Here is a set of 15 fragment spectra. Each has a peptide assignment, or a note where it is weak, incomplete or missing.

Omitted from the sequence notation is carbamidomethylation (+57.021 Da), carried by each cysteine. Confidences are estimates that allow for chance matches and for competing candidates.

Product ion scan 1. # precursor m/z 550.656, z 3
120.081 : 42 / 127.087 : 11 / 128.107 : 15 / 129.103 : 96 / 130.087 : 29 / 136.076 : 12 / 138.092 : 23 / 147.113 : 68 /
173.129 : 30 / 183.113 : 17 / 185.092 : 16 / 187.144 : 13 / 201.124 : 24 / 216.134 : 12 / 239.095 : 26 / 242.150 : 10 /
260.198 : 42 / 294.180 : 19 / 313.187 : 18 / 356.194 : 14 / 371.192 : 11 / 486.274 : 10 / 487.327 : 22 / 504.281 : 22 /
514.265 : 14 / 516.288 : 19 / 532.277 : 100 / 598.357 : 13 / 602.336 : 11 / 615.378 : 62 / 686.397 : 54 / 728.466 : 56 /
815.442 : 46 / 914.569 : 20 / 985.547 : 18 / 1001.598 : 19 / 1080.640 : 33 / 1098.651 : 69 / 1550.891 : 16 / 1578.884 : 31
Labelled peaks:
147.113 y1 +K
260.198 y2 +I
187.144 y3^2 +I
487.327 y4 +N
615.378 y5 +Q
728.466 y6 +I
914.569 y8 +SV
1001.598 y9 +S
1098.651 y10 +P
1550.891 y15
183.113 b2 +VT[Dehydrated]
129.103 y1-H2O
130.087 y1-NH3
598.357 y5-NH3
1080.640 y10-H2O
185.092 PS internal
216.134 SK internal
242.150 IQ internal
313.187 PSK internal
356.194 IQN internal
371.192 PSSV internal
First choice: VT[Dehydrated]GPSKPSSVIQNIIK (prob. 0.30) or VTGPS[Dehydrated]KPSSVIQNIIK (prob. 0.20)
The fragments leave the site open.

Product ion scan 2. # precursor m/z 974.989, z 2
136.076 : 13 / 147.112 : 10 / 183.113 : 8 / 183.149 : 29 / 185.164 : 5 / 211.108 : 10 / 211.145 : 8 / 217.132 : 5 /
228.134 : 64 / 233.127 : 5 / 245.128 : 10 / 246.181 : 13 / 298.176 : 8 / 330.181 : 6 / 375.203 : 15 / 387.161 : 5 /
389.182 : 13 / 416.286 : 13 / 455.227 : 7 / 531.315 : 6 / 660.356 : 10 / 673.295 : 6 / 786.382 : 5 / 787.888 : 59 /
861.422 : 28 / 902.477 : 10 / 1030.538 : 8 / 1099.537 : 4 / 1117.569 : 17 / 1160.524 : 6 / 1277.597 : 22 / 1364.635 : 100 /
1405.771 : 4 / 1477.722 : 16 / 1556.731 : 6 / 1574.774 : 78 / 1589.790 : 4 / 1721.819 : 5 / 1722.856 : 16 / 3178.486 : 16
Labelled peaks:
147.112 y1 +K
246.181 y2 +V
416.286 y4 +GI
531.315 y5 +N[Deamidated]
660.356 y6 +E
902.477 y8 +IE
1030.538 y9 +Q
1117.569 y10 +S
1277.597 y11 +C
1364.635 y12 +S
1477.722 y13 +I
1574.774 y14 +P
787.888 y14^2
861.422 y15^2 +F
228.134 b2 +LN
375.203 b3 +F
211.108 b2-NH3
455.227 b4-NH3
183.149 PI-CO internal
211.145 PI internal
217.132 FP-CO internal
245.128 FP internal
298.176 PIS internal
673.295 PISCSQ internal
First choice: LNFPISCSQIEEN[Deamidated]GIVK (prob. 0.99)
Residues whose order the peaks leave open: L1-N2, I10-E11, G14-I15

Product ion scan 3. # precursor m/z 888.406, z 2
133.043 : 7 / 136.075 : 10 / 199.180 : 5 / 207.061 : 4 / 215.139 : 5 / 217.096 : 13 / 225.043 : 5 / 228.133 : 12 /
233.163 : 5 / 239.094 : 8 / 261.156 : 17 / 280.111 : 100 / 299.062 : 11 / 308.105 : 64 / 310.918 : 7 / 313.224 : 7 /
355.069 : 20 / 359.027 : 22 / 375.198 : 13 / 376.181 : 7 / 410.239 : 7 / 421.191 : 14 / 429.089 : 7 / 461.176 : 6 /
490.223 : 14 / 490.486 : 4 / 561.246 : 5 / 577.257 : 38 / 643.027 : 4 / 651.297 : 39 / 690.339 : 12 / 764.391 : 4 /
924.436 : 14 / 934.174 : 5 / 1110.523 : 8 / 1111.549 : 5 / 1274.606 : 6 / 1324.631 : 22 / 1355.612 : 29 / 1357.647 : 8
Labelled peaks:
261.156 y2 +NK
375.198 y3 +N
490.223 y4 +N[Deamidated]
577.257 y5 +S
690.339 y6 +I
924.436 y8 +SF
1110.523 y9 +W
1355.612 y12 +GST
308.105 b2 +CF
421.191 b3 +I
133.043 a1
280.111 a2
First choice: CFIGSTWSFISN[Deamidated]NNK (prob. 0.60) or CFIGSTWSFISNN[Deamidated]NK (prob. 0.40)
The fragments leave the site open.
Taxon: Flavobacterium johnsoniae

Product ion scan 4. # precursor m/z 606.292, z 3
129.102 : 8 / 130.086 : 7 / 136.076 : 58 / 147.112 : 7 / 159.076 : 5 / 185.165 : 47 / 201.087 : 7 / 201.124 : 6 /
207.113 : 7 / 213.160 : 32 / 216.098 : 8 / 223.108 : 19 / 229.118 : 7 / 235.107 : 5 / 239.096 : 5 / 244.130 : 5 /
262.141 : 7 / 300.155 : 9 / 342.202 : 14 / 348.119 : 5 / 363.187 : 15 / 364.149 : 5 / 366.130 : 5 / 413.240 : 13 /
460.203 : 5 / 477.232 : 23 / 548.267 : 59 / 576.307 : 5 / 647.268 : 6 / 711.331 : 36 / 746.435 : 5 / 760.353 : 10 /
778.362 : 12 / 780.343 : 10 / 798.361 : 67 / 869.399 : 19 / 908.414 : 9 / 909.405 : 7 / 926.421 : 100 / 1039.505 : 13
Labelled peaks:
147.112 y1 +K
262.141 y2 +D
363.187 y3 +T
477.232 y4 +N
548.267 y5 +A
711.331 y6 +Y
798.361 y7 +S
869.399 y8 +A
926.421 y9 +G
1039.505 y10 +I
213.160 b2 +IV
342.202 b3 +E
413.240 b4 +A
576.307 b5 +Y
778.362 b7 +N[Deamidated]S
129.102 y1-H2O
130.086 y1-NH3
244.130 y2-H2O
460.203 y4-NH3
908.414 y9-H2O
760.353 b7-H2O
185.165 a2
159.076 AS internal
201.087 EA internal
201.124 SI internal
207.113 AY-CO internal
216.098 NT internal
229.118 VE internal
235.107 AY internal
300.155 VEA internal
348.119 YN[Deamidated]S-H2O internal
364.149 EAY internal
366.130 YN[Deamidated]S internal
136.076 Y immonium
First choice: IVEAYN[Deamidated]SIGASYANTDK (prob. 0.95)
Taxon: Flavobacterium johnsoniae | Residues whose order the peaks leave open: I1-V2, N6-S7

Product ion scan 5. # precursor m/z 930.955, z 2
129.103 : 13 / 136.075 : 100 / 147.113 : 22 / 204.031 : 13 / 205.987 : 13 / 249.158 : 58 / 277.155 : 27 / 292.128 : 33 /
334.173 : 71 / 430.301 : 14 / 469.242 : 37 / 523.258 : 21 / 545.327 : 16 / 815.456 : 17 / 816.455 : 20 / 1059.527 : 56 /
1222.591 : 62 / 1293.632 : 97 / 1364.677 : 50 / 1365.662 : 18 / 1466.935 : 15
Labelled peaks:
147.113 y1 +K
430.301 y4 +VAI
545.327 y5 +D
815.456 y8 +GNV
1059.527 y10 +EN[Deamidated]
1222.591 y11 +Y
1293.632 y12 +A
1364.677 y13 +A
277.155 b2 +YL
334.173 b3 +G
129.103 y1-H2O
249.158 a2
292.128 GYA internal
136.075 Y immonium
First choice: YLGYAAYEN[Deamidated]GNVDVAIK (prob. 0.90) or YLGYAAYENGN[Deamidated]VDVAIK (prob. 0.05)
The fragments leave the site open.
Residues whose order the peaks leave open: Y1-L2, E8-N9, G10-V12, V14-I16

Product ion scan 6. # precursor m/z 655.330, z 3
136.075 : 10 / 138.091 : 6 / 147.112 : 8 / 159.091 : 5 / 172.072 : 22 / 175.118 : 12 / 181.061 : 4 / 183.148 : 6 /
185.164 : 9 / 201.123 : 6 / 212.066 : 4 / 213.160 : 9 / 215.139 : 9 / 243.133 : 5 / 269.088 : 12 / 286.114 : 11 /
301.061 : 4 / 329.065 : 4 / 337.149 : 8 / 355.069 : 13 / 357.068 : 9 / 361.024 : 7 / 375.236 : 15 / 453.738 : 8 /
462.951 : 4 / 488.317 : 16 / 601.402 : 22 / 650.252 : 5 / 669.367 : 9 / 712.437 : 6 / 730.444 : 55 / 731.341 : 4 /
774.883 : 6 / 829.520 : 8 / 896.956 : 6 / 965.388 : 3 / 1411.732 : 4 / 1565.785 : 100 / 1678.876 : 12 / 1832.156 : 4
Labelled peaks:
175.118 y1 +R
375.236 y3 +TV
488.317 y4 +L
601.402 y5 +I
730.444 y6 +E
829.520 y7 +V
1565.785 y15
1678.876 y16 +L
896.956 y17^2 +N
172.072 b2 +GN
286.114 b3 +N
650.252 b7
712.437 y6-H2O
774.883 y15-NH3^2
269.088 b3-NH3
201.123 VT internal
215.139 LT internal
243.133 EI internal
First choice: GNNLGGDGVTNNVEILTVR, carrying a sodium ion in place of a proton (+21.982 Da) at an undetermined site (prob. 0.90)
Taxon: Flavobacterium johnsoniae

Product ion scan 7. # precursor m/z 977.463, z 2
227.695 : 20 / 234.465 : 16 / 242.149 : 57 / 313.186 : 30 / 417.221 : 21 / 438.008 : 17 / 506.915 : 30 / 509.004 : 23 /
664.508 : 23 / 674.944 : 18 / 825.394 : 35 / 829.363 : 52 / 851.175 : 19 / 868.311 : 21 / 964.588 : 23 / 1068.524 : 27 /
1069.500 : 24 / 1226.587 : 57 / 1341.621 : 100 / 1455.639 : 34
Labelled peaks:
417.221 y4
825.394 y7 +FFN
1068.524 y10 +GSV
1226.587 y12 +GT
1341.621 y13 +N[Deamidated]
1455.639 y14 +N
242.149 b2 +IQ
313.186 b3 +A
First choice: IQAWNN[Deamidated]GTGSVFFNGANR (prob. 0.40)

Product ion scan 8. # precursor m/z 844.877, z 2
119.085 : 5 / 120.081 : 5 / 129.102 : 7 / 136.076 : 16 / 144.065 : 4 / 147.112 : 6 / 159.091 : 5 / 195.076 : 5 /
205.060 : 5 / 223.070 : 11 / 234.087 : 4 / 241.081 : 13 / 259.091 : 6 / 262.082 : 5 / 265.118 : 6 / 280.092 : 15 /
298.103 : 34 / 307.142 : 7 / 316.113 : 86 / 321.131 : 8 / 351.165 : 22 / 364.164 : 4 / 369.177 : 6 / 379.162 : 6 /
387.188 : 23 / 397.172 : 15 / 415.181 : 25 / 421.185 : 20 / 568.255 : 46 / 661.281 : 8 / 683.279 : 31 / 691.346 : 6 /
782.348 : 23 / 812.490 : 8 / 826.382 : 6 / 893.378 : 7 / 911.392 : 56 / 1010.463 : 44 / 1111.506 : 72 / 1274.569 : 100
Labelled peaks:
147.112 y1 +K
307.142 y2 +C
364.164 y3 +G
421.185 y4 +G
568.255 y5 +F
683.279 y6 +D
782.348 y7 +V
911.392 y8 +E
1010.463 y9 +V
1111.506 y10 +T
1274.569 y11 +Y
259.091 b2 +[Acetyl]-ES
316.113 b3 +G
415.181 b4 +V
129.102 y1-H2O
893.378 y8-H2O
241.081 b2-H2O
298.103 b3-H2O
397.172 b4-H2O
661.281 b6-H2O
144.065 a1
387.188 a4
265.118 YT internal
120.081 F immonium
136.076 Y immonium
First choice: [Acetyl]-ESGVYTVEVDFGGCK (prob. 0.85)
Taxon: Flavobacterium johnsoniae | Residues whose order the peaks leave open: E1-S2

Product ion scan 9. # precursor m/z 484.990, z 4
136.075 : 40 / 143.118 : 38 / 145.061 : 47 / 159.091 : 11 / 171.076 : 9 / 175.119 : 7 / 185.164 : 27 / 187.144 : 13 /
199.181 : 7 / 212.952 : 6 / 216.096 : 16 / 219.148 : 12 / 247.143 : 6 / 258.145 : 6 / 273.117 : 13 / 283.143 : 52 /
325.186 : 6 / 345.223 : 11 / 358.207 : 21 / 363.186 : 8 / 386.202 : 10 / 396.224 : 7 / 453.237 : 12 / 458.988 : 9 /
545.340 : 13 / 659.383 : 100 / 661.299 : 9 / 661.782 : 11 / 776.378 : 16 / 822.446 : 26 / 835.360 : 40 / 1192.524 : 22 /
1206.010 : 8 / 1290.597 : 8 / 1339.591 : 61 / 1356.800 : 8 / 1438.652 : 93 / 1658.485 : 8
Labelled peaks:
363.186 y3 +SEK
835.360 y7
1192.524 y10 +NDK
1339.591 y11 +F
1438.652 y12 +V
776.378 y13^2 +I
145.061 b2 +SG
216.096 b3 +A
273.117 b4 +G
386.202 b5 +I
258.145 y2-H2O
661.299 y11-H2O^2
661.782 y11-NH3^2
358.207 a5
219.148 VF-CO internal
247.143 VF internal
136.075 Y immonium
First choice: SGAGIIVFNDKN[Deamidated]GYHSEK (prob. 0.85)
Residues whose order the peaks leave open: S1-G2, N9-K11, N12-H15, S16-K18

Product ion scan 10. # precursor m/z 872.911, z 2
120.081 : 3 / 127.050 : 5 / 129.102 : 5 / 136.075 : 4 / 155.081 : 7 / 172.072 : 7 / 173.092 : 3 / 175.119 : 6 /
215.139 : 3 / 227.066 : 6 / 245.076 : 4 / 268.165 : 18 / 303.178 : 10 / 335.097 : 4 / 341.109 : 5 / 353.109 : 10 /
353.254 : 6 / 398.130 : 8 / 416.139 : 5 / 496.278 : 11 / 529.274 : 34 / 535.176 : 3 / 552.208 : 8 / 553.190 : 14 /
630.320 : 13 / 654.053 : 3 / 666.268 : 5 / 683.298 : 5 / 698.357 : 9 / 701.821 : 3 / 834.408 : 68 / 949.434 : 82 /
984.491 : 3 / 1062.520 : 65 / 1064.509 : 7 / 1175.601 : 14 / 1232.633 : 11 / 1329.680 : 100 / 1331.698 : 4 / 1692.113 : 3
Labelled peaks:
175.119 y1 +R
303.178 y2 +Q
529.274 y4 +PE
630.320 y5 +T
834.408 y7 +GF
949.434 y8 +D
1062.520 y9 +I
1175.601 y10 +L
1232.633 y11 +G
1329.680 y12 +P
245.076 b2 +EN[Deamidated]
416.139 b4 +GN
683.298 b7 +PGL
227.066 b2-H2O
398.130 b4-H2O
552.208 b6-H2O
553.190 b6-NH3
666.268 b7-NH3
155.081 PG internal
172.072 GN internal
268.165 PGL internal
496.278 PGLID internal
120.081 F immonium
First choice: EN[Deamidated]GNPGLIDGFTPEQR (prob. 0.95)
Taxon: Flavobacterium johnsoniae | Residues whose order the peaks leave open: E1-N2, G3-N4, G10-F11, P13-E14

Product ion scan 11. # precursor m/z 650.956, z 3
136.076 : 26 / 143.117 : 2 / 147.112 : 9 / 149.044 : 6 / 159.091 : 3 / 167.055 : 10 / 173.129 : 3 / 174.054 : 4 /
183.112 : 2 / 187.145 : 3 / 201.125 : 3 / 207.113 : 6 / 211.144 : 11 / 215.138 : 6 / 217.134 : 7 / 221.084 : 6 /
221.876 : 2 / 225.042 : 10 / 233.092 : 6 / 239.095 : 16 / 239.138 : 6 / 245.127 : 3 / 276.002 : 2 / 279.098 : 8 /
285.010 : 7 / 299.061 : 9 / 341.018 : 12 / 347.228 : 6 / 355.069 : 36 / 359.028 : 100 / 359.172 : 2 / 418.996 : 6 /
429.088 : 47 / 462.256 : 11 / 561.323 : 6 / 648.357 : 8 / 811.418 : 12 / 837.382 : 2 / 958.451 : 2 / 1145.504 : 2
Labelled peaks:
147.112 y1 +K
347.228 y3 +SI
462.256 y4 +N[Deamidated]
561.323 y5 +V
648.357 y6 +S
811.418 y7 +Y
958.451 y8 +M[Oxidation]
279.098 b2 +YD
359.172 PFN internal
136.076 Y immonium
First choice: YDPFNNNQM[Oxidation]YSVN[Deamidated]SIK (prob. 0.99)
Taxon: Flavobacterium johnsoniae | Residues whose order the peaks leave open: Y1-D2, P3-Q8, S14-I15

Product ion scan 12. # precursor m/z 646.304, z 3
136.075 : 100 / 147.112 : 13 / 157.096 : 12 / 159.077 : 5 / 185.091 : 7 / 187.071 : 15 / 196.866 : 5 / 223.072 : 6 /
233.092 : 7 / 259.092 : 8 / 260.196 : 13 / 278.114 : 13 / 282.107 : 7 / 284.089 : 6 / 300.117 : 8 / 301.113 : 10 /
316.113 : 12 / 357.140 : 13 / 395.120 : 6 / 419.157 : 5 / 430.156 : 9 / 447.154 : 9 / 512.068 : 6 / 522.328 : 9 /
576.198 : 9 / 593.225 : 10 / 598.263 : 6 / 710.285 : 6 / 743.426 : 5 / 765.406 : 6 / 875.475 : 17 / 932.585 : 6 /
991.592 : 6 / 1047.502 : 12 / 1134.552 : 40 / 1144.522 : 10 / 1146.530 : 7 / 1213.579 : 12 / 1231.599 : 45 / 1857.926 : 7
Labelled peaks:
147.112 y1 +K
260.196 y2 +L
522.328 y4 +YV
875.475 y6 +YW[Trp->Kynurenin]
1047.502 y8 +GD
1134.552 y9 +S
1231.599 y10 +P
278.114 b2 +YN
593.225 b5 +GEE
1213.579 y10-H2O
447.154 b4-NH3
576.198 b5-NH3
157.096 PS-CO internal
159.077 GE-CO internal
185.091 PS internal
187.071 GE internal
259.092 EE internal
301.113 NGE internal
316.113 GEE internal
357.140 PSGD internal
430.156 NGEE internal
136.075 Y immonium
First choice: YNGEELPSGDYW[Trp->Kynurenin]YVLK (prob. 0.85)
Taxon: Flavobacterium johnsoniae | Residues whose order the peaks leave open: Y1-N2, G3-E5, G9-D10, Y11-W12, Y13-V14

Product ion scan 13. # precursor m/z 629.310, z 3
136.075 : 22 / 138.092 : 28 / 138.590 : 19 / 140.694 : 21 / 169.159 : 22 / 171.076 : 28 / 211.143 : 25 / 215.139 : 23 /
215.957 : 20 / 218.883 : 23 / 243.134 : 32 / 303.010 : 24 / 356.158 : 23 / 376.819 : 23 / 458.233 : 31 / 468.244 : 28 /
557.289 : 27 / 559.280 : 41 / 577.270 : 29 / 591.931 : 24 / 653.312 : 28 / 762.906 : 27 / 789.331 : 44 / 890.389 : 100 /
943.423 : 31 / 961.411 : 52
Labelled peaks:
458.233 y4
559.280 y5 +T
789.331 y7 +N[Deamidated]D
890.389 y8 +T
961.411 y9 +A
577.270 y11-H2O^2
171.076 b2-H2O
211.143 PI internal
First choice: TSGLGIADPIATN[Deamidated]DTPEGR (prob. 0.85)
Taxon: Flavobacterium johnsoniae | Residues whose order the peaks leave open: T1-I10, N13-D14, P16-R19

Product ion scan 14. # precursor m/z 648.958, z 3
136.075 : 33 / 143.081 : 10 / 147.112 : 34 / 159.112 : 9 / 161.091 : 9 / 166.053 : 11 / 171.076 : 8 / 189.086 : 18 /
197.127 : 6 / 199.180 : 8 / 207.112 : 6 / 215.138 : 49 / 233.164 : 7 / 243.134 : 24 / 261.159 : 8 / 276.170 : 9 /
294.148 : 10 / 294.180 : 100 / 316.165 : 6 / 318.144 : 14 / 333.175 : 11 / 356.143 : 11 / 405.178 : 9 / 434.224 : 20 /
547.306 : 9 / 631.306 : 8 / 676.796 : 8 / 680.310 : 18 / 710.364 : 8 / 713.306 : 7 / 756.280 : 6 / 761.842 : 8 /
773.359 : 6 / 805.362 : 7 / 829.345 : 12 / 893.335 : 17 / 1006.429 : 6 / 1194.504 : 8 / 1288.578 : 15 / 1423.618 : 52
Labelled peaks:
147.112 y1 +K
294.148 y2 +M[Oxidation]
756.280 y5 +DW[Dioxidation]E
893.335 y6 +H
1006.429 y7 +L
1194.504 y9 +ST
676.796 y11^2 +GT
1423.618 y12 +A
805.362 y14^2 +SV
189.086 b2 +ST
761.842 b14^2
829.345 y6-CH4SO
1288.578 y11-CH4SO
773.359 y14-CH4SO^2
171.076 b2-H2O
318.144 b3-H2O
405.178 b4-H2O
161.091 a2
First choice: STFSVAGTSTLHDW[Dioxidation]EM[Oxidation]K (prob. 0.85)
Taxon: Flavobacterium johnsoniae | Residues whose order the peaks leave open: S1-T2, S4-V5, G7-T8, S9-T10, D13-W14

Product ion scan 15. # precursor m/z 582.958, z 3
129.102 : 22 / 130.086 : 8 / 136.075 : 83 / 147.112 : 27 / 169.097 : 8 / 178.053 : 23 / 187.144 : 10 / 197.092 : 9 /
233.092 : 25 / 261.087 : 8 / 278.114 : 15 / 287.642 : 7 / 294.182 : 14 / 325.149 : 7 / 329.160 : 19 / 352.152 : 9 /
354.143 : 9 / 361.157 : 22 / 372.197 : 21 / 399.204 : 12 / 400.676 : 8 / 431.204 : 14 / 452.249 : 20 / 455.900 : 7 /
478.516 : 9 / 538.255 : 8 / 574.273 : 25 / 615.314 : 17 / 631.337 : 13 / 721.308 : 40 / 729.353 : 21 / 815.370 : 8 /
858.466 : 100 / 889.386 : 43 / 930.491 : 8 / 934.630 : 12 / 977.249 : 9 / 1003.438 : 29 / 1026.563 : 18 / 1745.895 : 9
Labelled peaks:
147.112 y1 +K
631.337 y5
858.466 y8 +GGI
1026.563 y10 +PA
372.197 b3 +TNR
574.273 b4 +W[Oxidation]
287.642 b4^2
721.308 b5 +M[Oxidation]
361.157 b5^2
889.386 b7 +PA
1003.438 b9 +GG
129.102 y1-H2O
130.086 y1-NH3
352.152 b5-H2O^2
400.676 b6-H2O^2
169.097 PA internal
First choice: TNRW[Oxidation]M[Oxidation]PAGGIEQNIK (prob. 0.90)
Residues whose order the peaks leave open: T1-R3, P6-A7, E11-I14

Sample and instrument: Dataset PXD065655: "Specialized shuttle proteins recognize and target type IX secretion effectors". Taxon: Flavobacterium johnsoniae. The digestion used trypsin. The experiment used Q Exactive Plus as its mass spectrometer. Fragment peaks have been charge-reduced to 1+ wherever their charge could be determined.